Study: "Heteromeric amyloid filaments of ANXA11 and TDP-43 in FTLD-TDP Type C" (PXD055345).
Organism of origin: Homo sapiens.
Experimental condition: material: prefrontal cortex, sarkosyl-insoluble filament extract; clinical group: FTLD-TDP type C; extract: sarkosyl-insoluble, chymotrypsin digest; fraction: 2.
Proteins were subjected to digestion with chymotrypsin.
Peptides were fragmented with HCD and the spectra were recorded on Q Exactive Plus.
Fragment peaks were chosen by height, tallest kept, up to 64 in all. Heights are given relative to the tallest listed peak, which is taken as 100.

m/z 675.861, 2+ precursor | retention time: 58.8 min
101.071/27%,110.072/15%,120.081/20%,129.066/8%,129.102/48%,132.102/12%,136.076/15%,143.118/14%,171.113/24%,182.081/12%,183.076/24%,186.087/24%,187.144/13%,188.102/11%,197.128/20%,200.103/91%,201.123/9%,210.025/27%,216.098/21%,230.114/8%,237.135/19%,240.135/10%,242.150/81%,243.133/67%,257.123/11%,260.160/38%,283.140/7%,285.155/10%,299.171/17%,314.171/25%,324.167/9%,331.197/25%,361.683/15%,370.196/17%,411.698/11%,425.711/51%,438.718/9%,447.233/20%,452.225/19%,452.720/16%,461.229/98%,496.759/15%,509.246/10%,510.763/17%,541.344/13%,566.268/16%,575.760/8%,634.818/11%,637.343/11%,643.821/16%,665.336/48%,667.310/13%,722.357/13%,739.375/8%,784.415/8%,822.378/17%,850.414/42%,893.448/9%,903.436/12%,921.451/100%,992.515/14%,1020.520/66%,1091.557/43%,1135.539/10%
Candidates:
- VHSAGGGVGQAVAQL - 99%
Modified residues: none | Molecular formula: C57H95N19O19 | Theoretical neutral mass: 1349.7052 Da | Intensity explained: 72% | Bond coverage: 12 of 14 | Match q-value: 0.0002 | Neutral mass: 1349.707 Da | Order not fixed by the main ion series: V1-H2, A4-G5
Labelled peaks: Q immonium (101.071), H immonium (110.072), AG internal (129.066), y1 (132.102), AV-28 internal (143.118), AV internal (171.113), GQ internal (186.087), QA internal (200.103), SAG internal (216.098), b2 (237.135), y2-18 (242.150), y2-17 (243.133), GQA internal (257.123), y2 (260.160), VGQ internal (285.155), QAV internal (299.171), y3-17 (314.171), b3 (324.167), y3 (331.197), b9(2+) (361.683), b10(2+) (425.711), b5 (452.225), b11-17(2+) (452.720), b11(2+) (461.229), b6 (509.246), b12(2+) (510.763), b7 (566.268), a8 (637.343), b8 (665.336), b9 (722.357), b10 (850.414), b11-18 (903.436), b11 (921.451), b12 (1020.520), b13 (1091.557)